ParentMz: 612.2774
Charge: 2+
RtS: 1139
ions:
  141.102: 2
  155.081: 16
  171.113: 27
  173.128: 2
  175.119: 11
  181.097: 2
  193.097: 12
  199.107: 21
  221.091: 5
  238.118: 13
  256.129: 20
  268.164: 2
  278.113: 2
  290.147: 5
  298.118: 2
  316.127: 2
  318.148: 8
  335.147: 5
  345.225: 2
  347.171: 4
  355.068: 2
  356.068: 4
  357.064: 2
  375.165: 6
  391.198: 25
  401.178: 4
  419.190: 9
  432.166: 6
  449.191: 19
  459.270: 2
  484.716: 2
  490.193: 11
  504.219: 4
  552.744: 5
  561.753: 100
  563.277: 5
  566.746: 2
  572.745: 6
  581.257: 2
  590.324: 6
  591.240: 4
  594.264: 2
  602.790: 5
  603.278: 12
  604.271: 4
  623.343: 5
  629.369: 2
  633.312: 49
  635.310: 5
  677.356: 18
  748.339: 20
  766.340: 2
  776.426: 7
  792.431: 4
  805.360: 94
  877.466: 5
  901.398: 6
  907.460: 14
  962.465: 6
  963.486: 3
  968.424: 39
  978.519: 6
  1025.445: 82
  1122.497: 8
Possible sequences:
1. TPGYGDAINC[Carbamidomethyl]R, probability 0.99
Modified residues: carbamidomethylation on C10
Calculated mass: 1222.5401 Da
Precursor error: +0.1 ppm
Explained intensity: 79%
Bonds covered: 9 of 10
Protein match: Septin-2 (SEPTIN2, Q15019)
Location: 102-112
Organism: Homo sapiens
Order not shown by the fragments: A7-I8
Peak assignments:
mz,ion
175.119,y1
335.147,y2
449.191,y3
633.312,y5
748.339,y6
805.360,y7
968.424,y8
484.716,y8^2+
1025.445,y9
1122.497,y10
561.753,y10^2+
199.107,b2
256.129,b3
419.190,b4
591.240,b6
432.166,y3-NH3
504.219,y9-H2O^2+
552.744,y10-H2O^2+
181.097,b2-H2O
238.118,b3-H2O
401.178,b4-H2O
171.113,a2
391.198,a4
155.081,internal-PG
193.097,internal-GY-CO
221.091,internal-GY
278.113,internal-GYG
375.165,internal-PGYG
490.193,internal-PGYGD

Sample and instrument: Sample origin: Homo sapiens. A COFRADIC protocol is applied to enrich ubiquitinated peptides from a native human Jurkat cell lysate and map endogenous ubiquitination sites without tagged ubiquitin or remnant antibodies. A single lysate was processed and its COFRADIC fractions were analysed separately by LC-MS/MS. Protein amino groups acetylated, ubiquitin removed by USP2 catalytic core, freed lysine amines chemically tagged; ubiquitinated peptides isolated by COFRADIC fractionation; LC-MS/MS on Q Exactive. Sample conditions: run type: fraction series; strain: Jurkat; material: cell lysate; extract: ubiquitinated peptides (COFRADIC enrichment); method: Q Exactive. The peptide ions were fragmented by HCD.